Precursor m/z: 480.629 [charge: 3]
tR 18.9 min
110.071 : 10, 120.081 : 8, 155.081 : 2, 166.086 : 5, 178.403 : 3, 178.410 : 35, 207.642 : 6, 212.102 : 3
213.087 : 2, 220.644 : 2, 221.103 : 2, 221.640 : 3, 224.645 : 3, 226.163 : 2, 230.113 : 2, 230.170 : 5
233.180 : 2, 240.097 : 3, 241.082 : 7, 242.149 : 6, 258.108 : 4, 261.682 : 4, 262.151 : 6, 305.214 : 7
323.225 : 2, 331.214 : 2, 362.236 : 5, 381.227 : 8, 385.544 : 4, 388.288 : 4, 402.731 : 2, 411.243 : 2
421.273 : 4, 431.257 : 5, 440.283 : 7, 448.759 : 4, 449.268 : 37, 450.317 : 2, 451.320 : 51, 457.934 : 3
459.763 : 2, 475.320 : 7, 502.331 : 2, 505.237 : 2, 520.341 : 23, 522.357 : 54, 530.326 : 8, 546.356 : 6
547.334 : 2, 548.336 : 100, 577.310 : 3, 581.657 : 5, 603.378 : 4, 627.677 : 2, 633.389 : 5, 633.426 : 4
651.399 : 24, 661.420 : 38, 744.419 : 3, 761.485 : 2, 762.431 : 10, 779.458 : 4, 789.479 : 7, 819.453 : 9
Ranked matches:
1. [+304.2071]-GSVLQEAK[+304.2071] - 0.99
Molecular formula: C51[13C]14H112N12[15N]4O19; Monoisotopic mass: 1438.8641 Da; Intensity explained: 70%; Backbone bonds with an ion: 7 of 7; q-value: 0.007; Measured neutral mass: 1438.865 Da
Peak identities:
110.071 : 10 none, 120.081 : 8 none, 155.081 : 2 none, 166.086 : 5 none, 178.403 : 3 none, 178.410 : 35 none, 207.642 : 6 none, 212.102 : 3 none
213.087 : 2 none, 220.644 : 2 none, 221.103 : 2 none, 221.640 : 3 none, 224.645 : 3 none, 226.163 : 2 y1^2, 230.113 : 2 internal QE-CO, 230.170 : 5 none
233.180 : 2 none, 240.097 : 3 internal QE-H2O, 241.082 : 7 none, 242.149 : 6 internal LQ, 258.108 : 4 internal QE, 261.682 : 4 y2^2, 262.151 : 6 none, 305.214 : 7 whole tag
323.225 : 2 none, 331.214 : 2 none, 362.236 : 5 b1, 381.227 : 8 y4-H2O^2, 385.544 : 4 none, 388.288 : 4 none, 402.731 : 2 none, 411.243 : 2 none
421.273 : 4 a2, 431.257 : 5 b2-H2O, 440.283 : 7 none, 448.759 : 4 none, 449.268 : 37 b2, 450.317 : 2 none, 451.320 : 51 y1, 457.934 : 3 none
459.763 : 2 none, 475.320 : 7 none, 502.331 : 2 none, 505.237 : 2 none, 520.341 : 23 a3, 522.357 : 54 y2, 530.326 : 8 b3-H2O, 546.356 : 6 none
547.334 : 2 none, 548.336 : 100 b3, 577.310 : 3 none, 581.657 : 5 none, 603.378 : 4 none, 627.677 : 2 none, 633.389 : 5 y3-H2O, 633.426 : 4 a4
651.399 : 24 y3, 661.420 : 38 b4, 744.419 : 3 none, 761.485 : 2 a5, 762.431 : 10 y4-NH3, 779.458 : 4 y4, 789.479 : 7 b5, 819.453 : 9 none

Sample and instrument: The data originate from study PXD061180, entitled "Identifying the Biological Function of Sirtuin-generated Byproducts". The sample material stems from Homo sapiens. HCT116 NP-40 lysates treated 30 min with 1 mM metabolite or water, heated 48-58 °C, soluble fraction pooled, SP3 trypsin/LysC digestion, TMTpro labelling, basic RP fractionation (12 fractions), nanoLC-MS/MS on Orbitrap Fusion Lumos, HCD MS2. Recorded for this sample: strain: HCT116; material: cell lysate; extract: soluble fraction after 48-58 °C heat gradient; multiplexed treatments: water control, O-acetyl-ADP-ribose, ADP-ribose, nicotinamide, NAD, AMP (1 mM each). The proteins had been digested by trypsin. Tandem mass spectra were obtained on Orbitrap Fusion Lumos by means of HCD fragmentation.